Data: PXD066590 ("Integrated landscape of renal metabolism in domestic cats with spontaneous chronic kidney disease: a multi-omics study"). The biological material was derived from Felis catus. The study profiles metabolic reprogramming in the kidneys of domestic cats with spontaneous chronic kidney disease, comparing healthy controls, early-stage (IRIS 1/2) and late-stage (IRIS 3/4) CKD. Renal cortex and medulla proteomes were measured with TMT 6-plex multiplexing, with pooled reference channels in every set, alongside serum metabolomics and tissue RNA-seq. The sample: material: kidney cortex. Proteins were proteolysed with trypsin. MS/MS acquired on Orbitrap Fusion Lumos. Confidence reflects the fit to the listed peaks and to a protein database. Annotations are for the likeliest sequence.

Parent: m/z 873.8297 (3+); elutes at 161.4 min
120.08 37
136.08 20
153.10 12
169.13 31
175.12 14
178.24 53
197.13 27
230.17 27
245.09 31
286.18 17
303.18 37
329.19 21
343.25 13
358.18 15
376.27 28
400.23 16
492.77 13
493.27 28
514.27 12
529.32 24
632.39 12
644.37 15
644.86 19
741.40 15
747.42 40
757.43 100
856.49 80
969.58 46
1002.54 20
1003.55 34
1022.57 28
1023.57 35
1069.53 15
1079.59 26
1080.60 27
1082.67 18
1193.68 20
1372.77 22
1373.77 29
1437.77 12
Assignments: y1 at 175.12, y3 at 329.19, y4 at 400.23, y5 at 514.27, y7 at 741.40, y10 at 1022.57, y11 at 1079.59, b3 at 529.32, b5 at 757.43, b6 at 856.49, b7 at 969.58, b8 at 1082.67, y14-CH4SO at 1372.77, int PM(+15.99)L at 358.18, tag ion at 230.17, y10 iso1 at 1023.57, y11 iso1 at 1080.60, y14-CH4SO iso1 at 1373.77
Candidates, best first:
  (+229.16)-ALDLDVLLTPM(+15.99)LGPALNLNAPGR: very high
Molecular formula: C114[13C]4H200N29[15N]O34S
Theoretical neutral mass: 2618.4668 Da
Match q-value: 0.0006
Source protein: fatty acid amide hydrolase (FAAH, A0ABI8A8D0)
Residues: 549-571
Protein's organism: Felis catus
Measured neutral mass: 2618.467 Da
Order not fixed by the main ion series: A1-D3, L4-D5, T9-L12, P14-L16, N17-L18, P21-G22